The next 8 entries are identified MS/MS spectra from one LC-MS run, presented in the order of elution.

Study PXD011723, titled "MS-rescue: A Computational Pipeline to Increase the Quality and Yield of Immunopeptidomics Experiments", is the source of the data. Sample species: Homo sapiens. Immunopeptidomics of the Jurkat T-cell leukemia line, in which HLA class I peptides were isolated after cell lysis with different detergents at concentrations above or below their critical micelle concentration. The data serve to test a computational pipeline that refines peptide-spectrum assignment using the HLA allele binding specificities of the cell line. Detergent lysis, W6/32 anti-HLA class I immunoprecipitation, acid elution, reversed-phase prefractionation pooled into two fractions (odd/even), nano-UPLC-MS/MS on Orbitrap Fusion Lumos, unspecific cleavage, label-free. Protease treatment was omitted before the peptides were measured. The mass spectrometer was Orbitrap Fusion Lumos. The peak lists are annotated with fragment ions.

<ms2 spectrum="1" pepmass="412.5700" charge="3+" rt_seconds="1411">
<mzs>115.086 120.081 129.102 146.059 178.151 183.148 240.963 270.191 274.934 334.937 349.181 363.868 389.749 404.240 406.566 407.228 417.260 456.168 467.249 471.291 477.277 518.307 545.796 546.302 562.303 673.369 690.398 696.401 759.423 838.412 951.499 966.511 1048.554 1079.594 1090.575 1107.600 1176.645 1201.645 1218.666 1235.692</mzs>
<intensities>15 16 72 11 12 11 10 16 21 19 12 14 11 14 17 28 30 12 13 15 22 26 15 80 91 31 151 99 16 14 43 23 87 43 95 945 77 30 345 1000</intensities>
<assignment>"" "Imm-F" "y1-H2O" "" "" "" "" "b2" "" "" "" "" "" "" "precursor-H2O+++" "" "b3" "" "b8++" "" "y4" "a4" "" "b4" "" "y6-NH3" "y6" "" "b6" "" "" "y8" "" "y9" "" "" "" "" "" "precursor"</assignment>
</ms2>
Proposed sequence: RLFEGRSSRK, probability 0.90
Mods: none
Monoisotopic mass: 1234.6895 Da
Error: -1.0 ppm
Source protein: Poly(ADP-ribose) glycohydrolase (PARG, Q86W56)
Order taken from the database: G5-R6, R9-K10

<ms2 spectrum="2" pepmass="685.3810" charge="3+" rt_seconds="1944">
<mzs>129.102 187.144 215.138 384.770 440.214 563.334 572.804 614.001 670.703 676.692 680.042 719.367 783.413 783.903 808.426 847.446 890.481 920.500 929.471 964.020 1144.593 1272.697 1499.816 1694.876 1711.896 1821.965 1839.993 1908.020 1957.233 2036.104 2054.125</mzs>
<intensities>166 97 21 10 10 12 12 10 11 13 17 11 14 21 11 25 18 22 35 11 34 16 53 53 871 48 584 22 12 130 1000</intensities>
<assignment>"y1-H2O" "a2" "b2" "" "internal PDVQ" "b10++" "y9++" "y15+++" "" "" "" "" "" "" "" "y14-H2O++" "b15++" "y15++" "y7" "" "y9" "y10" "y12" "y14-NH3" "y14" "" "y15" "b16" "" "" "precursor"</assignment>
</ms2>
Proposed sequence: TIKPDVQKSKEYFSKQK, probability 0.99
Mods: none
Monoisotopic mass: 2053.1208 Da
Error: +0.2 ppm
Source protein: Peroxiredoxin-1 (PRDX1, Q06830)
Order taken from the database: T1-I2, P4-D5, V6-Q7, S9-K10, E11-K15

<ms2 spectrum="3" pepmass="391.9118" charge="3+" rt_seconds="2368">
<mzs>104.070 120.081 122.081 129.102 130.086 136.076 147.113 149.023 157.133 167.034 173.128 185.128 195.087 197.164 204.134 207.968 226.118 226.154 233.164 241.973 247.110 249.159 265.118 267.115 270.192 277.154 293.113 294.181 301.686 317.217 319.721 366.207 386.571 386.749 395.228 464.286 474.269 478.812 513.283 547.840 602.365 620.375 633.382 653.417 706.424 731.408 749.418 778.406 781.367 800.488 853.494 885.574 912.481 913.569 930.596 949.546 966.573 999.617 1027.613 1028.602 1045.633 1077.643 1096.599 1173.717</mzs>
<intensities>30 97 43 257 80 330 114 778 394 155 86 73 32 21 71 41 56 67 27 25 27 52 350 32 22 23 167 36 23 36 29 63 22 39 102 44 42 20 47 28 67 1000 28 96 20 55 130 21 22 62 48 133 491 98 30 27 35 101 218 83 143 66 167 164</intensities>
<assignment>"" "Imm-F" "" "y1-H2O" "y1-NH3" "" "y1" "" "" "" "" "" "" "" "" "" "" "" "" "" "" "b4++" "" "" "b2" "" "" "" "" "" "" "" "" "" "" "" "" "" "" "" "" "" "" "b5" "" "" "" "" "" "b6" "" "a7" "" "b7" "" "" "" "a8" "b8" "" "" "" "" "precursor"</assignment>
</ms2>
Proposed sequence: RLLNRFLNK, probability 0.90
Mods: none
Monoisotopic mass: 1172.7142 Da
Error: -0.5 ppm
Source protein: Cytoplasmic aconitate hydratase (ACO1, P21399)
Order taken from the database: R1-L2, L3-N4

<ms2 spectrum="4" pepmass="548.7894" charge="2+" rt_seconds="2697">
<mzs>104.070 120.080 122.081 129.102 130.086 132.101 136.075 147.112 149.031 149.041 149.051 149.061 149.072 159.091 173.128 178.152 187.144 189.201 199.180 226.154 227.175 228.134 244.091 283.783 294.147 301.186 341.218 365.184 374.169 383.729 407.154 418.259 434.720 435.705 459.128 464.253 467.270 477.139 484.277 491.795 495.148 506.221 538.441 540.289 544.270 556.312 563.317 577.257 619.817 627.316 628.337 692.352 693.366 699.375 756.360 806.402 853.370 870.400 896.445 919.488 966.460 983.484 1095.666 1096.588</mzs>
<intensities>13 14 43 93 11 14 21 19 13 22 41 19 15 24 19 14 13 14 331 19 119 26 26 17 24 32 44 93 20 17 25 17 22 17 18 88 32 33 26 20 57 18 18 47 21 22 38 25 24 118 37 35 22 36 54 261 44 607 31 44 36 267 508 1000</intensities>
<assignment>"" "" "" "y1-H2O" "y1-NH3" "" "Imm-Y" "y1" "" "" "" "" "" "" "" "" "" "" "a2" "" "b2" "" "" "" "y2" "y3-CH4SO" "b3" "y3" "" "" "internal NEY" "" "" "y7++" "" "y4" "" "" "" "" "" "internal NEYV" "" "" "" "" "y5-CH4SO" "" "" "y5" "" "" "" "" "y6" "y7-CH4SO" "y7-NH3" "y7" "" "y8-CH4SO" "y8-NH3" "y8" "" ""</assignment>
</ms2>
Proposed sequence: ILNEYVAM(+15.99)K, probability 0.99
Mods: oxidation on M8
Monoisotopic mass: 1095.5634 Da
Error: +0.7 ppm
Source protein: Protein NPAT (NPAT, Q14207)
Order taken from the database: none

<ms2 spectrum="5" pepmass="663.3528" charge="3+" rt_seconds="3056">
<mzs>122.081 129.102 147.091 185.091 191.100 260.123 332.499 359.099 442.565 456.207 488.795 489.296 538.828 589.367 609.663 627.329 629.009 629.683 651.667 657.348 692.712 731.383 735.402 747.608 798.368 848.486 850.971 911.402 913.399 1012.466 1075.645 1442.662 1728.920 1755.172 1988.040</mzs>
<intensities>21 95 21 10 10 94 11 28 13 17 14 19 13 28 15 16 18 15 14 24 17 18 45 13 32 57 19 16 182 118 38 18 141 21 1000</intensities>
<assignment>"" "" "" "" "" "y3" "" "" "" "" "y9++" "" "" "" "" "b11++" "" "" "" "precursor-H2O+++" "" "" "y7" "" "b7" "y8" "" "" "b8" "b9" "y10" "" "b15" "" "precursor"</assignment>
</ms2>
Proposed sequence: SQDRPVDDVKIIKAYPSG, probability 0.90
Mods: none
Monoisotopic mass: 1987.0375 Da
Error: -0.4 ppm
Source protein: Peptidyl-prolyl cis-trans isomerase-like 1 (PPIL1, Q9Y3C6)
Order taken from the database: S1-D7, I12-Y15, P16-G18

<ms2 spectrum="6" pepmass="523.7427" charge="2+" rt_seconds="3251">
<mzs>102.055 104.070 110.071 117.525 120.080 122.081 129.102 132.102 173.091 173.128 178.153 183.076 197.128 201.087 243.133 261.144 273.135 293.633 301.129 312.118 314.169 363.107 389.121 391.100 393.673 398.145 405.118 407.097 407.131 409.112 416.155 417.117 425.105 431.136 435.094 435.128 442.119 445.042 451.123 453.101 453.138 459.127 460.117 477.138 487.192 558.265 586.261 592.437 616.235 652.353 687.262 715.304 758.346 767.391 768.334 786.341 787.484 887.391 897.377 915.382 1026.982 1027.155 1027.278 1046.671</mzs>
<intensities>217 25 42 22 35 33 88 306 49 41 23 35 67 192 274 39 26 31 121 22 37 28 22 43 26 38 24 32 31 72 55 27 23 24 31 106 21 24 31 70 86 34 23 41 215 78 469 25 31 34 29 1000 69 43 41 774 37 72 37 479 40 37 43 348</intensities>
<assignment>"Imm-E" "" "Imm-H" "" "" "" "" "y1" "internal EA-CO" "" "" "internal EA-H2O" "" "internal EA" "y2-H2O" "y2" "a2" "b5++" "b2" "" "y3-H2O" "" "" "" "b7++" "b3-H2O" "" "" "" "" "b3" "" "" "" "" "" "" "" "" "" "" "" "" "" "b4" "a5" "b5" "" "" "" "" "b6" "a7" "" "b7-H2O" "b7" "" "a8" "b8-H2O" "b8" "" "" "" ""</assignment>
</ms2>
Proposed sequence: HYDAVEAEL, probability 0.99
Mods: none
Monoisotopic mass: 1045.4716 Da
Error: -0.8 ppm
Order taken from the database: H1-Y2

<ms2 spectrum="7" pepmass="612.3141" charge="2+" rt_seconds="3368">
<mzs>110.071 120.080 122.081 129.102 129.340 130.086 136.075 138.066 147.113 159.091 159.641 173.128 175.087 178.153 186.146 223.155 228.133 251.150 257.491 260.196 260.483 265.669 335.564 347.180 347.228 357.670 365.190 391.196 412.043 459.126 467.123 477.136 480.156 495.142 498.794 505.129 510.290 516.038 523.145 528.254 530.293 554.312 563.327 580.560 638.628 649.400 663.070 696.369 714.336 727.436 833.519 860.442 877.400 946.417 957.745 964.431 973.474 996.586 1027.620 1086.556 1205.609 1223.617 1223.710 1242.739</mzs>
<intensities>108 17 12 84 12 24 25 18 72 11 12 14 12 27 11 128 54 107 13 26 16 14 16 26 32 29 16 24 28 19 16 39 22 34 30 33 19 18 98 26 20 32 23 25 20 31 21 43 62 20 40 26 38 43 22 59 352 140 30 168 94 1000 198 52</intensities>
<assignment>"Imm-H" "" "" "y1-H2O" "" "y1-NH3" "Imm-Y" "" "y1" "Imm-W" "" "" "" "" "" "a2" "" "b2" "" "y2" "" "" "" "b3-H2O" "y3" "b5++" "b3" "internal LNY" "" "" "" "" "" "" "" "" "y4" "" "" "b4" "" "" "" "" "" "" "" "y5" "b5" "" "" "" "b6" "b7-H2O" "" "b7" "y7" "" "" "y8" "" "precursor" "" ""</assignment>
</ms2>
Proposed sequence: HLNYWYSLK, probability 0.99
Mods: none
Monoisotopic mass: 1222.6135 Da
Error: +0.1 ppm
Order taken from the database: none

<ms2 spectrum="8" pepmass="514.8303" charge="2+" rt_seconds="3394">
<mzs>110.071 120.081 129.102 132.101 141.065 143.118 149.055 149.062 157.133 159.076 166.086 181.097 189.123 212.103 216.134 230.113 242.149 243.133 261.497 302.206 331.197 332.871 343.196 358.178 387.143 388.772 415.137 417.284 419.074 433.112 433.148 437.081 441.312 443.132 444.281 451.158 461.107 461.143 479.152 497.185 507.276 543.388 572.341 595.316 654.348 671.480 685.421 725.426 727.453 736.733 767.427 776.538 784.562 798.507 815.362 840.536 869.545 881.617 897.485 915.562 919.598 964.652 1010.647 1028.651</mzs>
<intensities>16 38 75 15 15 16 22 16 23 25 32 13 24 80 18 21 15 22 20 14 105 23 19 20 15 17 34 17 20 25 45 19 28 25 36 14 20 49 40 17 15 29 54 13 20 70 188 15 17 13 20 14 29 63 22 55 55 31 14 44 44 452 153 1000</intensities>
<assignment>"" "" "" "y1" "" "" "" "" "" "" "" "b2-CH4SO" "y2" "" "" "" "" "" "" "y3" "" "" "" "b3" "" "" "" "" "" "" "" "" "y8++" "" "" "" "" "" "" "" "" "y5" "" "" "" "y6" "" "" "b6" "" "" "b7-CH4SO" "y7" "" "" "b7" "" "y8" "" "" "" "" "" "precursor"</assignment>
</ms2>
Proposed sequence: M(+15.99)PIKLKIGL, probability 0.90
Mods: oxidation on M1
Monoisotopic mass: 1027.6464 Da
Error: -0.3 ppm
Source protein: Protein strawberry notch homolog 1 (SBNO1, A3KN83)
Order taken from the database: L5-K6
Likely interfering peptide: GTAIIQLPSK [z=2] - b2 159.076, b3 230.113, y3 331.197, b4 343.196, y4 444.281, y5 572.341, y6 685.421, y7 798.507, y8 869.545